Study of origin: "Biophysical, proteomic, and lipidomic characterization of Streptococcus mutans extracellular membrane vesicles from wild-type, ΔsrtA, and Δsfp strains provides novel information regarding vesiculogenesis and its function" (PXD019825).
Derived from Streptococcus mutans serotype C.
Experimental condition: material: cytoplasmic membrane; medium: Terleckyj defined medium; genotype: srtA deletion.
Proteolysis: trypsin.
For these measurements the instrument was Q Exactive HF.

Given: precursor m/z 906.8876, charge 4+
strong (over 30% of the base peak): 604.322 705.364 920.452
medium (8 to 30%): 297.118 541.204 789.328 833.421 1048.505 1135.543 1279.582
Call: EGQSNSYNAGGNNNFGGNNFSSQGSSQSQTPNFAR - low
Neutral mass: 3623.521 Da
Fragment matches: 297.118 (b(3)-H2O) | 604.322 (y(5)) | 705.364 (y(6)) | 833.421 (y(7)) | 920.452 (y(8)) | 1048.505 (y(9)) | 1135.543 (y(10))